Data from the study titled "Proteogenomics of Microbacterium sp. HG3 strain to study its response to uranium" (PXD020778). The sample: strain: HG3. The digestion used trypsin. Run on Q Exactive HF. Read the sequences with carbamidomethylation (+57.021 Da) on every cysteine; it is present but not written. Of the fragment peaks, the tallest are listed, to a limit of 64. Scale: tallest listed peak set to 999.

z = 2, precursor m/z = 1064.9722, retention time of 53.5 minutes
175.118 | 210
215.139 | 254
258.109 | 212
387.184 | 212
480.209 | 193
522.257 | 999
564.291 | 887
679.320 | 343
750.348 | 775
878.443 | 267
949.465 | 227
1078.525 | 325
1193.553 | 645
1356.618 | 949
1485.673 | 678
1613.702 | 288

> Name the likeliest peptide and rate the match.
GDITEQEYDEAKADFQNR (confidence 99%)

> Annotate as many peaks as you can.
[(175.118, "y1"), (215.139, "IT internal"), (258.109, "EQ internal"), (387.184, "b4"), (564.291, "y4"), (679.320, "y5"), (750.348, "y6"), (878.443, "y7"), (1078.525, "y9"), (1193.553, "y10"), (1356.618, "y11"), (1485.673, "y12"), (1613.702, "y13")]

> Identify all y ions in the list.
y1, y4, y5, y6, y7, y9, y10, y11, y12 and y13.

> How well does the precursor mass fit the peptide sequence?
We calculate m/z 1064.9745, so the error is -2.2 ppm.

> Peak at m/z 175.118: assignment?
m/z 175.118 represents y1, namely the last residue (R), charge 1+.

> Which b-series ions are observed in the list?
b4.